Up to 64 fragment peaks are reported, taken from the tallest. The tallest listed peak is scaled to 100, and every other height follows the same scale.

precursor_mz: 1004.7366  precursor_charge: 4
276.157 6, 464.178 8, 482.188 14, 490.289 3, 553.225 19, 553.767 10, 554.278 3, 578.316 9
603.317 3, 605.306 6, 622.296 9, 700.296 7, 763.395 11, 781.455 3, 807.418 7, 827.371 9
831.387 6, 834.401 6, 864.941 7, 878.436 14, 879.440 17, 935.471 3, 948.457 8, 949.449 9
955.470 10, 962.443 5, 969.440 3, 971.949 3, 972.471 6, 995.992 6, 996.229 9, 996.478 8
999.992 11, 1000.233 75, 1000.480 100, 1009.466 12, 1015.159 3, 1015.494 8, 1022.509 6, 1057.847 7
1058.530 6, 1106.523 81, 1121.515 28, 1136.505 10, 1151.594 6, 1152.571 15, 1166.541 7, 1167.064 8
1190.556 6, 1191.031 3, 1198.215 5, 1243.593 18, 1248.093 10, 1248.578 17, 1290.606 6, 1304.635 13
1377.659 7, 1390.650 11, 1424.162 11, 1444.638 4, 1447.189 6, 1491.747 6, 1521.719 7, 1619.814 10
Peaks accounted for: y2 +EK at 276.157; y4 +TL at 490.289; y6 +LC(+57.02) at 763.395; y7 +D at 878.436; y8 +M at 1009.466; y9 +P at 1106.523; y9²⁺ at 553.767; y10 +H at 1243.593; y10²⁺ at 622.296; y11 +F at 1390.650; y18²⁺ at 1121.515; y23³⁺ at 949.449; y25²⁺ +PV at 1521.719; y33⁴⁺ at 972.471; b5-NH3 at 482.188; b6-NH3 at 553.225; b7-NH3 at 700.296; b8-H2O at 827.371; b9-H2O at 955.470; b11-H2O at 1151.594; b11-NH3 at 1152.571; b14-NH3 at 1491.747; b15-NH3 at 1619.814; b21-NH3²⁺ at 1166.541; b22-NH3²⁺ at 1248.093; b23-NH3²⁺ at 1304.635; b24-H2O²⁺ at 1377.659; precursor-H2O⁴⁺ at 999.992; precursor-NH3⁴⁺ at 1000.233; internal PLEQH at 605.306; y7 13C at 879.440; precursor-NH3⁴⁺ 13C at 1000.480
Match: QPGTDAFQKPVPLEQHPDYAEYIFHPMDLC(+57.02)TLEK as its M+1 isotope [0.90]
Monoisotopic mass: 4013.8968 Da
Matched intensity: 74%
Bonds covered: 12 of 33
Protein match: MYND-type zinc finger-containing chromatin reader ZMYND8 (ZMYND8, Q9ULU4)
Protein positions: 167-200
Measured neutral mass: 4014.917 Da (M+1 peak)
Order not fixed by the main ion series: P2-K9, P10-V11, P12-H16, P17-I23, L29-C30, T31-L32, E33-K34

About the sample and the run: Source organism: Homo sapiens. Recorded for this sample: strain: U2OS; treatment: untreated; time: 0 h; extract: His10-SUMO-2 conjugate purification (denaturing). Digestion protease: trypsin. Fragmentation technique: HCD.